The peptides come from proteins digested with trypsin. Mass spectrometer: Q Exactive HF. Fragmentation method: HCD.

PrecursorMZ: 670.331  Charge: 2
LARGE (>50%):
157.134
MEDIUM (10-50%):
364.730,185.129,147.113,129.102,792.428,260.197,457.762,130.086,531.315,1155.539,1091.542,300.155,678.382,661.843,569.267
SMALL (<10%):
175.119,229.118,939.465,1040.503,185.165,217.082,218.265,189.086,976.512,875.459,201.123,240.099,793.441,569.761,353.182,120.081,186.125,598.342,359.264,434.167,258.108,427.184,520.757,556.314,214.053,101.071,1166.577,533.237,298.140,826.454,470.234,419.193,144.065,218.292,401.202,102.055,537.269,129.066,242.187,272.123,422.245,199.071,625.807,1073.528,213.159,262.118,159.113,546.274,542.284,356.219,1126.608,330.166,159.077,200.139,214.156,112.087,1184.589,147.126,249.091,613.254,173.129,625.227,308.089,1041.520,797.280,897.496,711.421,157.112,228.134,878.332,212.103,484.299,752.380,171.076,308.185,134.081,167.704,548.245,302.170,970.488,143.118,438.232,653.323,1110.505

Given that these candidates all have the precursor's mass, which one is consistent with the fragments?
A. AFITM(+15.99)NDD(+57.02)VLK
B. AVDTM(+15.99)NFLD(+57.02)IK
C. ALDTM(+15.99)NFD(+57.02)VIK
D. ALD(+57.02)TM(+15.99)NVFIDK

Option C: ALDTM(+15.99)NFD(+57.02)VIK. Tally of matched b and y ions: 4 for A, 2 for B, 15 for C and 3 for D.

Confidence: fairly confident
Ions assigned: {"imm. F": 120.08, "y1-H2O": 129.10, "y1-NH3": 130.09, "y1": 147.11, "a2": 157.13, "b2": 185.13, "int. VI-CO": 185.17, "int. DT-CO": 189.09, "int. DT-H2O": 199.07, "int. LD-CO": 201.12, "int. VI": 213.16, "int. DT": 217.08, "int. LD": 229.12, "y2-H2O": 242.19, "int. TM(+15.99)": 249.09, "y2": 260.20, "int. NF": 262.12, "int. D(+57.02)V": 272.12, "b3": 300.16, "int. LDT": 330.17, "y3": 359.26, "b4": 401.20, "int. FD(+57.02)V": 419.19, "int. NFD(+57.02)": 434.17, "y7-CH4SO++": 438.23, "y7++": 470.23, "y8++": 520.76, "y4": 531.32, "int. NFD(+57.02)V": 533.24, "b5": 548.25, "y9-H2O++": 569.27, "y9-NH3++": 569.76, "y10-H2O++": 625.81, "y5": 678.38, "y6": 792.43, "y7-CH4SO": 875.46, "y7": 939.47, "y8-CH4SO": 976.51, "y8": 1040.50, "y9-CH4SO": 1091.54, "y9": 1155.54}